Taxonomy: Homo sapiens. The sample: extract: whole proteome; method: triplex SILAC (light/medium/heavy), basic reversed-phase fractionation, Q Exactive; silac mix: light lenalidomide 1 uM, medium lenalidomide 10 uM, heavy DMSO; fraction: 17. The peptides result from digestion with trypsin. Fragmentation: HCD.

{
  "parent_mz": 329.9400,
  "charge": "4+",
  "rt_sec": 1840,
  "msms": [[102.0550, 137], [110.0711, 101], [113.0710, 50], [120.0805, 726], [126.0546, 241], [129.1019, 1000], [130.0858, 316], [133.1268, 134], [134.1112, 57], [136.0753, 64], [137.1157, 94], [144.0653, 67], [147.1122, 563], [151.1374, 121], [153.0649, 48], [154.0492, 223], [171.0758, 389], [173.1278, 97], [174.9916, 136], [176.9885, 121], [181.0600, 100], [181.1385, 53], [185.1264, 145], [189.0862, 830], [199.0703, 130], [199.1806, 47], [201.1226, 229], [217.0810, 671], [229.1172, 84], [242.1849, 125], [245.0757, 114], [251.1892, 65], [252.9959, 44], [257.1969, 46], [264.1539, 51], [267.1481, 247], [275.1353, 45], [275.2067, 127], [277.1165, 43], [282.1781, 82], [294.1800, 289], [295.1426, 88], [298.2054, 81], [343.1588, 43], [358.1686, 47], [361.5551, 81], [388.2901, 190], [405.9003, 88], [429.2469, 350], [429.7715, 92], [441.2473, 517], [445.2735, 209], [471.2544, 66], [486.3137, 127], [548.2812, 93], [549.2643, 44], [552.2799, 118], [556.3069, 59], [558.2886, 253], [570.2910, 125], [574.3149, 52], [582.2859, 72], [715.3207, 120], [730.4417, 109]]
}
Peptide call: TDELKNDLLKK
Reliability: 0.99
Other possibilities: nothing close
Mods: none | Chemical formula: C57H101N15O20 | Calculated monoisotopic mass: 1315.7347 Da | Mass error: -2.9 ppm | Cleavages seen: 9 of 10 | Taxon: Homo sapiens | Neutral mass: 1315.731 Da
Ion assignments:
102.0550  imm. E
129.1019  y1-H2O
130.0858  y1-NH3
147.1122  y1
189.0862  a2
199.0703  b2-H2O
217.0810  b2
251.1892  y4++
257.1969  y2-H2O
275.2067  y2
343.1588  NDL internal
358.1686  KND internal
388.2901  y3
405.9003  y10+++
429.7715  y7++
471.2544  LKND internal
486.3137  y8++
730.4417  y6